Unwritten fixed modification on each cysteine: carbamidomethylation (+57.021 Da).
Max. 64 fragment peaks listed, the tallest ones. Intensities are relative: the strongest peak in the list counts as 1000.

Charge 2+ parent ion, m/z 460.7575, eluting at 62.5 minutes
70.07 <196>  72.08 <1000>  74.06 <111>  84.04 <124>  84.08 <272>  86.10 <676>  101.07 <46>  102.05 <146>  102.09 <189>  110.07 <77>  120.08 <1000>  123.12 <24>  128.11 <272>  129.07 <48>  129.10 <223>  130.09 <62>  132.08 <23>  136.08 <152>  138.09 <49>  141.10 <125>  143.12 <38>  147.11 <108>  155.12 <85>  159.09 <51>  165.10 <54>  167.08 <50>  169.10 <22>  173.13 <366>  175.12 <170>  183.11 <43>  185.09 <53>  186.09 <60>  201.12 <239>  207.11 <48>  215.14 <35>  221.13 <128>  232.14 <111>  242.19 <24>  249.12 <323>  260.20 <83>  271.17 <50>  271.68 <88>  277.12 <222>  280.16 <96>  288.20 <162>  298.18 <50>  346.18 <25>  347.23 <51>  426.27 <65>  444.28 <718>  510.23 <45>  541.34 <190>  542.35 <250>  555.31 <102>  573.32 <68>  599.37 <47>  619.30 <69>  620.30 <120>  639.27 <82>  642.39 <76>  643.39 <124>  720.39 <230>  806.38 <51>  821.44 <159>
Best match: VTFEPSLK
Posterior probability: 99%
Close rivals: none close
PTMs: none | Calculated monoisotopic mass: 919.5015 Da | Mass error: -1.1 ppm | Matched intensity: 70% | Bonds covered: 7 of 7 | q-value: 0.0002 | Observed mass: 919.500 Da
What each peak is:
147.11 → y1
260.20 → y2
347.23 → y3
444.28 → y4
573.32 → y5
720.39 → y6
821.44 → y7
201.12 → b2
129.10 → y1-H2O
130.09 → y1-NH3
242.19 → y2-H2O
426.27 → y4-H2O
555.31 → y5-H2O
183.11 → b2-H2O
173.13 → a2
167.08 → internal-PS-H2O
185.09 → internal-PS
221.13 → internal-TF-CO
249.12 → internal-TF
277.12 → internal-FE
280.16 → internal-PSL-H2O
298.18 → internal-PSL
70.07 → imm. P
72.08 → imm. V
74.06 → imm. T
84.04 → imm. E-H2O
84.08 → imm. K-NH3
86.10 → imm. L/I
102.05 → imm. E
120.08 → imm. F

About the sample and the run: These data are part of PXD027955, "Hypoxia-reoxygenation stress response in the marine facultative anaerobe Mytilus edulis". Biological source: Mytilus edulis. The study tests how isolated mitochondria of the blue mussel respond to acute hypoxia-reoxygenation stress (10 min anoxia then 15 min reoxygenation) compared with normoxic controls. Enriched mitochondrial phosphoproteins were analysed by label-free LC-MS/MS in five biological replicates per condition. Recorded for this sample: material: digestive gland mitochondria; extract: phosphoprotein enrichment; treatment: normoxic control. Protein digestion was performed with trypsin. MS instrument: Q Exactive.